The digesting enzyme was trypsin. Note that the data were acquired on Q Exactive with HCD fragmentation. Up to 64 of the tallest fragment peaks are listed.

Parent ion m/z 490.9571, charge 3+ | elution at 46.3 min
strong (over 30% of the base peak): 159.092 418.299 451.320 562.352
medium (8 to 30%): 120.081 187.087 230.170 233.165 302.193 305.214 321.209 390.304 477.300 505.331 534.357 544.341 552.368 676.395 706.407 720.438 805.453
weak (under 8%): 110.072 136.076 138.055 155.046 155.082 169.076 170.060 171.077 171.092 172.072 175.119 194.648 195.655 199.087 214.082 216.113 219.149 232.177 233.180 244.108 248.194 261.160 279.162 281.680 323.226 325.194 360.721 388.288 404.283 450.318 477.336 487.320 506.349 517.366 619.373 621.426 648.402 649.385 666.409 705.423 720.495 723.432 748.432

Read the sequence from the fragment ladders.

Given a precursor m/z of 490.9571 and a charge of 3+, the neutral mass equals 1469.849 Da.

y ions in order from the C-terminus, measured from water plus a proton (19.018):
y1 451.320: +432.302 = K(+304.21)
y2 552.368: +101.048 = T
y3 666.409: +114.041 = N
y4 723.432: +57.023 = G
Last y ion to MH+: 747.42 = an open gap

The b series goes from the N-terminus, and its starting value is a proton (1.007):
b1 418.299: +417.292 = L/I with the terminal +304.21
b2 505.331: +87.032 = S
b3 562.352: +57.021 = G
b4 748.432: +186.080 = W
b5 805.453: +57.021 = G
From the last b ion up to MH+ less water: 647.39 = an open gap

Match = (tmtpro)-ISGWGNTK(tmtpro), mass (calc.) = 1469.849 Da. Caveat: nothing in these steps tells L from I.

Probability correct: 99%
Marked peaks: 451.320 (y1), 552.368 (y2), 666.409 (y3), 723.432 (y4), 418.299 (b1), 505.331 (b2), 562.352 (b3), 748.432 (b4), 805.453 (b5), 648.402 (y3-18), 649.385 (y3-17), 325.194 (y3-17^2+), 705.423 (y4-18), 706.407 (y4-17), 487.320 (b2-18), 544.341 (b3-18), 390.304 (a1), 477.336 (a2), 534.357 (a3), 720.438 (a4), 172.072 (int. GN), 216.113 (int. GW-28), 244.108 (int. GW), 159.092 (W immonium), 305.214 (intact tag)